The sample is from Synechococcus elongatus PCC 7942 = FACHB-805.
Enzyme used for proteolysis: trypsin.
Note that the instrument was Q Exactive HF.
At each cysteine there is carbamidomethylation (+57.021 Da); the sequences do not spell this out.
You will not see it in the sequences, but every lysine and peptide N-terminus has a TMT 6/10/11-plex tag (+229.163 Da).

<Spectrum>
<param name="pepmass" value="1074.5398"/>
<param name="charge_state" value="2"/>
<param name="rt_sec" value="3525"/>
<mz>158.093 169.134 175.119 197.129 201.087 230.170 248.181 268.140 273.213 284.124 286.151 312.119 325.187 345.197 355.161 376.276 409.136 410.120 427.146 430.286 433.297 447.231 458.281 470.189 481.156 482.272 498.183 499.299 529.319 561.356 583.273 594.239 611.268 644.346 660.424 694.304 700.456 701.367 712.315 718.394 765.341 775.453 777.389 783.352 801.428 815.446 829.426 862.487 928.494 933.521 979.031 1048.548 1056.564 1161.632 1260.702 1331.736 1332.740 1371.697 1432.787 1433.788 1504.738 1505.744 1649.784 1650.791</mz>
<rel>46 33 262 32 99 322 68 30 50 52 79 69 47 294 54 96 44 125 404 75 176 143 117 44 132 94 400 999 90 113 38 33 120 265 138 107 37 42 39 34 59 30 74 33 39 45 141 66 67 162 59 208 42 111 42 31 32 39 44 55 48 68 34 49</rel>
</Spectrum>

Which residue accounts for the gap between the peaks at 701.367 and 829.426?
Gap: 128.059 | Match: glutamine (Q) | Residue mass: 128.059

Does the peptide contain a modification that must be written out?
None to report.

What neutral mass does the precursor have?
Using (m/z − 1.00728) × 2, the mass is 2147.065 Da.

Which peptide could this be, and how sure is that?
DIADGQVQSIDYDPVQR 99%

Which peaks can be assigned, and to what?
mz,ion
175.119,y1
499.299,y4
777.389,y6
1504.738,y13
345.197,b1
458.281,b2
529.319,b3
644.346,b4
701.367,b5
829.426,b6
928.494,b7
1371.697,b11
1649.784,b13
158.093,y1-17
286.151,y2-17
482.272,y4-17
430.286,a2
801.428,a6
325.187,internal PVQ
230.170,tag ion
1505.744,y13+i
1650.791,b13+i